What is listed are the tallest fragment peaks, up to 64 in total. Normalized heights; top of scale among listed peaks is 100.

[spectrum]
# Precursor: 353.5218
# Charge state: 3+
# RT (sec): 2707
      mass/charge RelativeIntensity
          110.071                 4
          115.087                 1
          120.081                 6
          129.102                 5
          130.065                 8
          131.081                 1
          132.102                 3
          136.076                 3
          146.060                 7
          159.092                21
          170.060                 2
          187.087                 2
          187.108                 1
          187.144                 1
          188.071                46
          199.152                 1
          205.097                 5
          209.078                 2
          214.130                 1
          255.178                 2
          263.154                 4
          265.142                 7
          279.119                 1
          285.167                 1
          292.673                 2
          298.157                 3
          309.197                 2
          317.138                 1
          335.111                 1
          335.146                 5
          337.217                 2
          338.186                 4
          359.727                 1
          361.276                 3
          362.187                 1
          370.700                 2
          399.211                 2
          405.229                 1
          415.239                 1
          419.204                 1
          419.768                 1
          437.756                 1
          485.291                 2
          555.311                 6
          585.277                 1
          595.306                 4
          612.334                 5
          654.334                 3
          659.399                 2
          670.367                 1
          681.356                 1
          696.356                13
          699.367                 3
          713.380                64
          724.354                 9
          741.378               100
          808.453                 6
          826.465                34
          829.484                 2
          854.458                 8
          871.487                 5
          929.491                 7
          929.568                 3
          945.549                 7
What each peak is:
  159.092 Imm-W
  187.087 y1-H2O
  205.097 y1
  214.130 b2
  285.167 b3
  298.157 b6-NH3++
  362.187 b7-H2O++
  399.211 b4
  555.311 b5
  595.306 b6-NH3
  612.334 b6
  713.380 a7
  724.354 b7-NH3
  741.378 b7
  826.465 a8
  854.458 b8
Rank 1: RGANRGELW
Estimated probability: 0.99
Mods: none
Elemental formula: C45H71N17O13
Backbone bonds with an ion: 7 of 8
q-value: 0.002
Taxon: Homo sapiens
Order not shown by the fragments: R1-G2

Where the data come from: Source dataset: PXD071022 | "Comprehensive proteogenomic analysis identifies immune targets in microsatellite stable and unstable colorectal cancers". Organism of origin: Homo sapiens. Sample conditions: material: primary tumor tissue (colon); clinical group: colorectal adenocarcinoma; extract: HLA class I peptides (W6/32 immunoprecipitation). Digestion protocol: none (no protease). The experiment used Orbitrap Ascend as its mass spectrometer.